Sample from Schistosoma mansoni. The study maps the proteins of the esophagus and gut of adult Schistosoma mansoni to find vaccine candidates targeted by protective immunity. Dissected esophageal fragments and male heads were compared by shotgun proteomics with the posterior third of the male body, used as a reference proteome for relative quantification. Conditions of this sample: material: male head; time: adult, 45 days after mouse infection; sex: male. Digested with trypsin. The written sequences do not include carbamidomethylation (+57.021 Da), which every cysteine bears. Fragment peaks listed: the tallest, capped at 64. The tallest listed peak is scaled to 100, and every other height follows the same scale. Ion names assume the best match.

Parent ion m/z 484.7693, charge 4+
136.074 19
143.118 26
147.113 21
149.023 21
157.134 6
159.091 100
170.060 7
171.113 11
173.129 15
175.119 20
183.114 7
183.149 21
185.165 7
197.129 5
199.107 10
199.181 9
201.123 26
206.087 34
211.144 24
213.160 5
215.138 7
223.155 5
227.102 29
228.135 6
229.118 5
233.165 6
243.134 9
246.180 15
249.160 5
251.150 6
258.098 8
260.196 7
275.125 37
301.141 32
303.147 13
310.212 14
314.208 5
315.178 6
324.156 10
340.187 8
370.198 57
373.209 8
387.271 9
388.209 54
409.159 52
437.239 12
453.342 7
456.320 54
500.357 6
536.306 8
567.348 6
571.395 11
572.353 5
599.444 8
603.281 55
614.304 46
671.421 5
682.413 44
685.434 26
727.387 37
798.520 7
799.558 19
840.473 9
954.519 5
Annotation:
147.113 → y1 +K
246.180 → y2 +V
456.320 → y4 +PI
682.413 → y6 +PE
275.125 → b2 +HH
388.209 → b3 +I
243.134 → b4 2+ +P
614.304 → b5 +E
727.387 → b6 +I
840.473 → b7 +L
954.519 → b8 +N
567.348 → y5-H2O
370.198 → b3-H2O
183.149 → int(IP-CO)
185.165 → int(IV-CO)
199.107 → int(PE-CO)
211.144 → int(IP)
213.160 → int(IV)
223.155 → int(HI-CO)
227.102 → int(PE)
228.135 → int(LN)
251.150 → int(HI)
310.212 → int(PIV)
324.156 → int(PEP)
340.187 → int(IPE)
437.239 → int(PEPI)
536.306 → int(PEPIV)
159.091 → immonium W
Likeliest peptide: HHIPEILNNWPEPIVK (prob. 90%)
Monoisotopic mass: 1935.0367 Da | Precursor mass error: +5.9 ppm | Share of listed intensity explained: 56% | Bonds covered: 11 of 15 | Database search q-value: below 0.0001 | Stretches of unproven order: N9-W10, P11-E12, P13-I14